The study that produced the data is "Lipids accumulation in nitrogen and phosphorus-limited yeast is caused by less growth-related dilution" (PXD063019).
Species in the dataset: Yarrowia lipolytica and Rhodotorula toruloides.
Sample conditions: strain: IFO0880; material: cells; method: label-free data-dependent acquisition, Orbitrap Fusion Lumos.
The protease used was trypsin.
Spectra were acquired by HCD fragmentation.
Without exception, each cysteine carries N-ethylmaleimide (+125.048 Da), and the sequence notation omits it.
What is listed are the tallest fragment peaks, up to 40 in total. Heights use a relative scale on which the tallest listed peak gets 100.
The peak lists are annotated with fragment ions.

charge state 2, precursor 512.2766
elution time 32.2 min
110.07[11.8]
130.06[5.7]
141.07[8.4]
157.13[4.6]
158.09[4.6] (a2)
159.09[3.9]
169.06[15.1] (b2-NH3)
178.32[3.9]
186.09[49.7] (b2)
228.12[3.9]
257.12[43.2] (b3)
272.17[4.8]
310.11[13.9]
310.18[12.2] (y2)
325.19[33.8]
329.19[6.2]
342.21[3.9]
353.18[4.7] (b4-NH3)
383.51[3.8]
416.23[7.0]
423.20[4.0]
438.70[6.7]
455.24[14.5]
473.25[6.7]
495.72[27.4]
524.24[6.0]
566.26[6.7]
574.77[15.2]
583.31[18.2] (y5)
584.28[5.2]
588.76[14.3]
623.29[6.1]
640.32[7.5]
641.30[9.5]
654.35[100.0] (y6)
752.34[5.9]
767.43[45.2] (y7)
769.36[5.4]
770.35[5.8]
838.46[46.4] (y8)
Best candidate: ANAIASSVYK (prob. 0.99)
Modified residues: none | Theoretical neutral mass: 1022.5397 Da | Mass error: -1.0 ppm | Explained intensity: 56% | Backbone bonds with an ion: 5 of 9 | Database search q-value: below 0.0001 | Observed mass: 1022.539 Da | Specificity: one end was not made by the enzyme | Order taken from the database: A1-N2, S6-V8, Y9-K10